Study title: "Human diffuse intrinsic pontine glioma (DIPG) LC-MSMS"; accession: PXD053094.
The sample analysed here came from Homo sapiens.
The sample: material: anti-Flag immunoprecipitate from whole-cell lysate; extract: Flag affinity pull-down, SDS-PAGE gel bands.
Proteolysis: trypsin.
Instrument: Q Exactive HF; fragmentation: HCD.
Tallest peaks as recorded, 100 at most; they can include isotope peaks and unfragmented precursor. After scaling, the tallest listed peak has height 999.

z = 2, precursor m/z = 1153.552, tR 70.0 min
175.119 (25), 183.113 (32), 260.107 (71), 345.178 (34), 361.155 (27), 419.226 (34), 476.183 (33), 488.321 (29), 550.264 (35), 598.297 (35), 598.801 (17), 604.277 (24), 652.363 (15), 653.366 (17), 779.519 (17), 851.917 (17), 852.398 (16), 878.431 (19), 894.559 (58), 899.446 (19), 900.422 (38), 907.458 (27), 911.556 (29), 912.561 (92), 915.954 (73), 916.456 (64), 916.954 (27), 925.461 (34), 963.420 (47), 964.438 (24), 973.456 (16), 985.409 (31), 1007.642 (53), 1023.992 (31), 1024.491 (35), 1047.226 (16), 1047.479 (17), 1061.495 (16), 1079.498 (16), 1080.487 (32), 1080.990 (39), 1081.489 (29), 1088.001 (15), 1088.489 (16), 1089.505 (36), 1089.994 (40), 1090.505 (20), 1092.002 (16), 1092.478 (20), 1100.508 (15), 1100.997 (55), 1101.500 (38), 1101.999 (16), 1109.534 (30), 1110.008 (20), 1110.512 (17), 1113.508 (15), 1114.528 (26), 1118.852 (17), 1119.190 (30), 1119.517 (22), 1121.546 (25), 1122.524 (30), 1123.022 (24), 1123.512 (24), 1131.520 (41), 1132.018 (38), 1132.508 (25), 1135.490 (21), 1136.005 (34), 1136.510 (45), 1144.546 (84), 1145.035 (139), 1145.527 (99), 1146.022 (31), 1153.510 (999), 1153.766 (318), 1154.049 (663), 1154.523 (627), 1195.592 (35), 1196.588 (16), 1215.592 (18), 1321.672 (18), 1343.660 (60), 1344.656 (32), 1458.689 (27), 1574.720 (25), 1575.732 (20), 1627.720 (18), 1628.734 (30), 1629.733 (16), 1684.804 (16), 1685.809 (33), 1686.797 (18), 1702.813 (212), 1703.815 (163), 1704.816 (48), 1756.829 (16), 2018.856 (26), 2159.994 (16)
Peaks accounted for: no assignments
Peptide candidates: no peptide assigned